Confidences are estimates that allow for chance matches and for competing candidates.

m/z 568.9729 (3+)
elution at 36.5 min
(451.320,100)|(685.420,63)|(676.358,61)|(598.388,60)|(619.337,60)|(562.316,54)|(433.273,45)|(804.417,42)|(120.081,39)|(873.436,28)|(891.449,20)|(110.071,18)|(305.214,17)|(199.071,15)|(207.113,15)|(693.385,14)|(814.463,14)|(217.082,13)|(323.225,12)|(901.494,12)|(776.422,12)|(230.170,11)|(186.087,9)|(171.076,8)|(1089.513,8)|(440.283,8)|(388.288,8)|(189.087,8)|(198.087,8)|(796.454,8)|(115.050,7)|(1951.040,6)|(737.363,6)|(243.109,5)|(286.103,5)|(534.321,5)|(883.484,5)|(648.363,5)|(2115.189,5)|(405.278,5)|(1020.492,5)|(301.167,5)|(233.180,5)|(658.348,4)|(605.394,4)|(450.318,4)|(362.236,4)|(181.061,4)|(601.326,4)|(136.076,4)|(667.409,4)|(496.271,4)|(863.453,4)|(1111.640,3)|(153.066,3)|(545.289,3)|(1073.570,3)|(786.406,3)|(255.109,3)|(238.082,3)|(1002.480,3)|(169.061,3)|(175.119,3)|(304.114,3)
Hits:
* [+304.2071]-QEGGQSESFK[+304.2071] (confidence 99%)
Formula: C61[13C]14H119N15[15N]4O25; Monoisotopic mass: 1703.8976 Da; Precursor mass error: -0.4 ppm; Intensity explained: 81%; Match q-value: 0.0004; Source protein: Probable ATP-dependent RNA helicase DDX46 (Ddx46, Q62780); Species: Rattus norvegicus; Order not shown by the fragments: none
Fragment assignments: 115.050 [internal GG] | 120.081 [Imm-F] | 186.087 [internal GQ] | 189.087 [internal SE-CO] | 199.071 [internal SE-H2O] | 217.082 [internal SE] | 243.109 [internal GGQ] | 286.103 [internal SES-H2O] | 304.114 [internal SES] | 305.214 [tag ion] | 405.278 [a1] | 433.273 [b1] | 451.320 [y1] | 534.321 [a2] | 545.289 [b2-NH3] | 562.316 [b2] | 598.388 [y2] | 601.326 [b3-H2O] | 619.337 [b3] | 648.363 [a4] | 658.348 [b4-H2O] | 667.409 [y3-H2O] | 676.358 [b4] | 685.420 [y3] | 776.422 [a5] | 786.406 [b5-H2O] | 796.454 [y4-H2O] | 804.417 [b5] | 814.463 [y4] | 863.453 [a6] | 873.436 [b6-H2O] | 883.484 [y5-H2O] | 891.449 [b6] | 901.494 [y5] | 1002.480 [b7-H2O] | 1020.492 [b7] | 1089.513 [b8-H2O]

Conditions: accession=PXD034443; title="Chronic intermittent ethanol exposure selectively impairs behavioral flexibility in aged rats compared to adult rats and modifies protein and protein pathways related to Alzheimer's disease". The sample derives from Rattus norvegicus. Conditions of this sample: material: hippocampus; time: young adult (8 weeks old at start); tmt mix: ethanol gavage and water gavage rats; fraction: 18. Enzyme used for proteolysis: trypsin. Data acquired on Q Exactive HF.